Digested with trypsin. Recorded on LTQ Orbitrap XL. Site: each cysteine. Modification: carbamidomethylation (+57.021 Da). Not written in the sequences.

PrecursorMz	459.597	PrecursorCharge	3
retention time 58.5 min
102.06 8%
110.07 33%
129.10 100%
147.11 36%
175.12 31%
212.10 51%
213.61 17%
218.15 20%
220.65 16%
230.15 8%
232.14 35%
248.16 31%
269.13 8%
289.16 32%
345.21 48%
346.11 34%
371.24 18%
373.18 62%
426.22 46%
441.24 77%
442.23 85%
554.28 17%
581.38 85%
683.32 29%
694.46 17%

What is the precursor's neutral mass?
Evaluating 3 × (m/z − 1.00728) gives 1375.769 Da.

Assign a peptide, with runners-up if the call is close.
RLTPLIEQHGGR [confident]

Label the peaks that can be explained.
y1 at 175.12, y2 at 232.14, y3 at 289.16, y4 at 426.22, y4++ at 213.61, y5 at 554.28, y6 at 683.32, b3 at 371.24, b5 at 581.38, b6 at 694.46, y5-NH3++ at 269.13, imm. E at 102.06, imm. H at 110.07

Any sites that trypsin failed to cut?
Total missed: 1 (after R1).

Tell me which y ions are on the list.
y1, y2, y3, y4, y5 and y6.

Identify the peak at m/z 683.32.
The ion y6 gives the peak at m/z 683.32; it corresponds to the last 6 residues (EQHGGR), charge 1+.